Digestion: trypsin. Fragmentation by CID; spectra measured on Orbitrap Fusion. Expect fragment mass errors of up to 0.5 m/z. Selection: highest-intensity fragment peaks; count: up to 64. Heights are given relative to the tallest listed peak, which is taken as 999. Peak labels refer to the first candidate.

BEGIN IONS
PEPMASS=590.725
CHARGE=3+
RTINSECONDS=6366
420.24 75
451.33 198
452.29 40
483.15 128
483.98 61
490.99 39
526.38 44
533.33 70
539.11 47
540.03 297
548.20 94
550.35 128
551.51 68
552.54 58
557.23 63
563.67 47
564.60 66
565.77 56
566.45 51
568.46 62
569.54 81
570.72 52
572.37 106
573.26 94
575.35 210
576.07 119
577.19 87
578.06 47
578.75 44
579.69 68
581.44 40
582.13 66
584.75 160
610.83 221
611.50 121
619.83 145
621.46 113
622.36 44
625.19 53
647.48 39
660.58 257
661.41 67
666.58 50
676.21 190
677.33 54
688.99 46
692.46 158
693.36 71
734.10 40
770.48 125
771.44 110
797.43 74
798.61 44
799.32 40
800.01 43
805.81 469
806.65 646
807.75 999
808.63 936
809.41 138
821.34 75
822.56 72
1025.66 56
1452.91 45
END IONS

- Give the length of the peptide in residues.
  Peptide length = 8 residues.

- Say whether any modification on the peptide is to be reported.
  Yes, report a TMTpro tag on the N-terminus, a TMTpro tag on K2 and a TMTpro tag on K8.

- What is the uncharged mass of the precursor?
  Subtract 1.00728 from the m/z and multiply the result by 3: 1769.153 Da.

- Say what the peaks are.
  451.33 (y1 +K(tmtpro)), 550.35 (y2 +V), 621.46 (y3 +A), 692.46 (y4 +A), 676.21 (y7(2+) +K(tmtpro)LL), 420.24 (b1 +(tmtpro)-D), 540.03 (b4(2+) +K(tmtpro)LL), 575.35 (b5(2+) +A), 610.83 (b6(2+) +A), 660.58 (b7(2+) +V), 533.33 (y2-NH3), 566.45 (b5-H2O(2+)), 584.75 (precursor-H2O(3+)), 452.29 (y1+i), 622.36 (y3+i), 693.36 (y4+i)

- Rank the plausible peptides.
  1. (tmtpro)-DK(tmtpro)LLAAVK(tmtpro), probability 0.99

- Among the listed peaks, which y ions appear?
  y1, y2, y3, y4 and y7.

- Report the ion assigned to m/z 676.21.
  That peak, m/z 676.21, is y7(2+): the last 7 residues (KLLAAVK), charge 2+.